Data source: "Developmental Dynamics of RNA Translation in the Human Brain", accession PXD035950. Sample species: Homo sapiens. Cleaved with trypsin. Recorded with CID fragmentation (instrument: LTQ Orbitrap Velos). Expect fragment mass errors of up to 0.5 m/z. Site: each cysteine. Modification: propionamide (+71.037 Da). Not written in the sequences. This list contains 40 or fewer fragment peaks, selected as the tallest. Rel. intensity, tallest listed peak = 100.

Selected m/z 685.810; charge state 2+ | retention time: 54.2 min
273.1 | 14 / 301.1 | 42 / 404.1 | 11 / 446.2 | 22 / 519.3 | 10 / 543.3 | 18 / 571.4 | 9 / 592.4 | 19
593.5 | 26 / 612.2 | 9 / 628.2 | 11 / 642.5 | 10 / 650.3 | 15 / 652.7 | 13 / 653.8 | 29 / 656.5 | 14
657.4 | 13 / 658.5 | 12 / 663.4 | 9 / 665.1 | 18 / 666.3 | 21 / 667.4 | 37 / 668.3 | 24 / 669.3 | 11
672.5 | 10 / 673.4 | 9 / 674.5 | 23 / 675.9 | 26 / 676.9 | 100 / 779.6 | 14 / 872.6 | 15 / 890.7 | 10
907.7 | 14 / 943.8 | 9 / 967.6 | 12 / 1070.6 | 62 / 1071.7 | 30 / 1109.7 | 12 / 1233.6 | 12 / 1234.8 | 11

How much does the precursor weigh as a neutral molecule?
Subtract 1.00728 from the m/z and multiply the result by 2: 1369.605 Da.

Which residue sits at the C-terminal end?
Arginine [R].

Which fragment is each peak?
404.1 [y3 +NDR], 519.3 [y4 +D], 666.3 [y5 +F], 779.6 [y6 +L], 907.7 [y7 +Q], 1070.6 [y8 +Y], 1233.6 [y9 +Y], 301.1 [b2 +HY], 592.4 [b4 +YQ], 967.6 [b7 +LFD], 446.2 [b3-H2O], 273.1 [a2 or y2-NH3], 676.9 [parent-H2O^2], 1071.7 [y8+i]

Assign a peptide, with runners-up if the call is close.
HYYQLFDNDR
Estimated probability: 0.99

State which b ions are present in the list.
b2, b4 and b7.